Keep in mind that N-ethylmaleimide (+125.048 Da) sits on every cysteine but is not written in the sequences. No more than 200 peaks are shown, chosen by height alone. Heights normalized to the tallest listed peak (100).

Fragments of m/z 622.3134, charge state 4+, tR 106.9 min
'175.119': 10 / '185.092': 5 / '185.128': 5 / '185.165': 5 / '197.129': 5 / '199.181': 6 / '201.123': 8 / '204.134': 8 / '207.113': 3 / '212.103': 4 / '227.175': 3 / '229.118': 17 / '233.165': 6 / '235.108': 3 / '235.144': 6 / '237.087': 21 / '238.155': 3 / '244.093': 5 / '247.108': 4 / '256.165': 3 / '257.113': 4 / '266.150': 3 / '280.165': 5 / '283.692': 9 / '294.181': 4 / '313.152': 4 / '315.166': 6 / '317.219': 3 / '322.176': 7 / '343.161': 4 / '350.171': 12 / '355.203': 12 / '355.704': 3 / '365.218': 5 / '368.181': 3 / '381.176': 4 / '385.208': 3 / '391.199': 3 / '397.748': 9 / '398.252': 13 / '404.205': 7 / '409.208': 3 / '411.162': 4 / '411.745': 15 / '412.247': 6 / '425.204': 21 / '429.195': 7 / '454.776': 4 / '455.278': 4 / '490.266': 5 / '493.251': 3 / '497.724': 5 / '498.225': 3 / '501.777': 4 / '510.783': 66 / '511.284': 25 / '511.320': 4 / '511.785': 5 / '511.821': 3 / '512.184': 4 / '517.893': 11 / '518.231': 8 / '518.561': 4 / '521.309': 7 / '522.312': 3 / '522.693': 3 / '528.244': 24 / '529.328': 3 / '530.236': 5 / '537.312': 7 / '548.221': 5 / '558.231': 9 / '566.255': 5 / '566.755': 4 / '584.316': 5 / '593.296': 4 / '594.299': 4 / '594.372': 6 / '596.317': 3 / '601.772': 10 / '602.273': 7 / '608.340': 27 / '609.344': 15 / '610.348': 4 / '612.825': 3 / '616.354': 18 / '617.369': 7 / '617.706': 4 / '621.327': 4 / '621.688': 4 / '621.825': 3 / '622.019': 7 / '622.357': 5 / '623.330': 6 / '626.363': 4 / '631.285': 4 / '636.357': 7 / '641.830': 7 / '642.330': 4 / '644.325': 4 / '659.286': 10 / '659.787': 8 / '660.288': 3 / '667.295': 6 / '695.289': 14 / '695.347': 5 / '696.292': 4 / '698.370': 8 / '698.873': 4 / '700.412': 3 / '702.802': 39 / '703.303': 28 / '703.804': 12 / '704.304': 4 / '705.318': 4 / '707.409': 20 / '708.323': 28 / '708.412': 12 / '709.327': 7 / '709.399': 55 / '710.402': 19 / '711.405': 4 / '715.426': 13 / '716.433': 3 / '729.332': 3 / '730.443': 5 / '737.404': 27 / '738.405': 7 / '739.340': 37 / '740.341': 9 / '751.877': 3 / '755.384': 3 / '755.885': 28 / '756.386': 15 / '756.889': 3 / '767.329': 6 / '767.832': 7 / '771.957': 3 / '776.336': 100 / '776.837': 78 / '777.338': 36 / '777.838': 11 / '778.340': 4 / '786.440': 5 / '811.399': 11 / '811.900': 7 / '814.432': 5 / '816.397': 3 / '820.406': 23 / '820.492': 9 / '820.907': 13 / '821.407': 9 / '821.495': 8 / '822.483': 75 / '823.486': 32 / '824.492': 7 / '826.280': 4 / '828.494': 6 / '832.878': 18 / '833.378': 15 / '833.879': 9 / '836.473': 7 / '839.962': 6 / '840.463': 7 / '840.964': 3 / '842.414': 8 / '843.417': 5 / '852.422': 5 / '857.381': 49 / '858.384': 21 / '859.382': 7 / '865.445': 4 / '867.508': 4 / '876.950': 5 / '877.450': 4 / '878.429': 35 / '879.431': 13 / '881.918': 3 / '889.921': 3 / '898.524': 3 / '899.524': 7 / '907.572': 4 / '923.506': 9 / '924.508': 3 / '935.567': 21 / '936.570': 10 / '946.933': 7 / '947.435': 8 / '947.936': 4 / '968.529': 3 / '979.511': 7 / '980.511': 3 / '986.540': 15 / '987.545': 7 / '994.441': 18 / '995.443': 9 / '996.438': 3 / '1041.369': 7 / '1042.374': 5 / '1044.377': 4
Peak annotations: 175.119 (y1), 631.285 (y4), 857.381 (y6), 429.195 (y6^2), 994.441 (y7), 497.724 (y7^2), 566.255 (y8^2), 601.772 (y9^2), 659.286 (y10^2), 702.802 (y11^2), 776.336 (y12^2), 517.893 (y12^3), 832.878 (y13^2), 946.933 (y15^2), 398.252 (b3), 594.372 (b5), 709.399 (b6), 355.203 (b6^2), 822.483 (b7), 411.745 (b7^2), 935.567 (b8), 767.329 (y12-H2O^2), 907.572 (a8), 411.162 (SDAH internal), 355.704 (b6^2 iso1), 412.247 (b7^2 iso1), 498.225 (y7^2 iso1), 518.231 (y12^3 iso1), 518.561 (y12^3 iso2), 566.755 (y8^2 iso1), 602.273 (y9^2 iso1), 659.787 (y10^2 iso1), 660.288 (y10^2 iso2), 703.303 (y11^2 iso1), 703.804 (y11^2 iso2), 704.304 (y11^2 iso3), 710.402 (b6 iso1), 711.405 (b6 iso2), 767.832 (y12-H2O^2 iso1), 776.837 (y12^2 iso1), 777.338 (y12^2 iso2), 777.838 (y12^2 iso3), 823.486 (b7 iso1), 824.492 (b7 iso2), 833.378 (y13^2 iso1), 833.879 (y13^2 iso2), 858.384 (y6 iso1), 859.382 (y6 iso2), 936.570 (b8 iso1), 947.435 (y15^2 iso1), 947.936 (y15^2 iso2), 995.443 (y7 iso1)
Proposed sequence: LRQPVDLIFSDAHHPELCDR, near certain
Error: +2.9 ppm
Bonds covered: 13 of 19

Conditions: Organism(s): Drosophila melanogaster. Recorded for this sample: strain: S2R+; material: cells; silac mix: Hakai knockdown (heavy) vs lacZ control knockdown (light), forward. Enzymatic digestion was performed using trypsin. The instrument was Q Exactive Plus, and the fragmentation method was HCD.